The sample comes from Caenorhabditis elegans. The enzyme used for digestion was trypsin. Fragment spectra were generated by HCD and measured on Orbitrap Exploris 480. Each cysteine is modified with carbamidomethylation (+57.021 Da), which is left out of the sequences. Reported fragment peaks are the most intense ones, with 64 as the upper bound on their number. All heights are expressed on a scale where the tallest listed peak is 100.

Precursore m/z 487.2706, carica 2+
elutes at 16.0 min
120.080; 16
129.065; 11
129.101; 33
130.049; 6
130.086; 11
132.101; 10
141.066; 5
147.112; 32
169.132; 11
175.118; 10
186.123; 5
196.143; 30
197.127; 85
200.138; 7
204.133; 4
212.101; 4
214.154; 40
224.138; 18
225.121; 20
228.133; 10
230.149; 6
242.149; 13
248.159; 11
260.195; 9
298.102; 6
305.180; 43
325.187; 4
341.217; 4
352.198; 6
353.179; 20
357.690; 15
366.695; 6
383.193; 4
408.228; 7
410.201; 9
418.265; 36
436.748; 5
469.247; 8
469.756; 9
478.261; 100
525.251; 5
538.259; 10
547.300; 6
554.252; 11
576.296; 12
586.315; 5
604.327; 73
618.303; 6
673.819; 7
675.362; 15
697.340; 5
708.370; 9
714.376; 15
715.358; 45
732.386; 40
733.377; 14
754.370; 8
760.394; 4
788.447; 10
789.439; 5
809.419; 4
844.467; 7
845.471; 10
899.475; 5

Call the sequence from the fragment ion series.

Precursor: m/z 487.2706; charge: 2+; neutral mass: 972.527 Da.

y ions read from the C-terminal end; the starting point is water plus a proton (19.018):
y1 147.112: +128.094 = K
y2 248.159: +101.047 = T
y3 305.180: +57.021 = G
y4 418.265: +113.085 = L/I
y ion 604.327: +186.062 = maybe W, or A + D, or E + G; order not shown
y ion 732.386: +128.059 = Q
y ion 845.471: +113.085 = L/I
MH+ minus the last y ion: 128.06 = Q

What the steps support is QLQ[186.062]LGTK; they leave the rest open. L stands for leucine or isoleucine, which have the same mass.

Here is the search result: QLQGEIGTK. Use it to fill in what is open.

GE weighs 186.064, for the gap of 186.062.
Total: 972.524 Da calculated, 972.527 Da from the precursor.

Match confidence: 99%
Ions assigned: y1-H2O = 129.101, y1-NH3 = 130.086, y1 = 147.112, a2 = 214.154, b2-H2O = 224.138, b2-NH3 = 225.121, y2-H2O = 230.149, b2 = 242.149, y2 = 248.159, y3 = 305.180, b3-H2O = 352.198, b3-NH3 = 353.179, y7-H2O 2+ = 357.690, y7 2+ = 366.695, b4-NH3 = 410.201, y4 = 418.265, parent-H2O 2+ = 478.261, b5-H2O = 538.259, y6-H2O = 586.315, y6 = 604.327, b7-H2O = 708.370, y7-H2O = 714.376, y7-NH3 = 715.358, y7 = 732.386, b8-H2O = 809.419, y8 = 845.471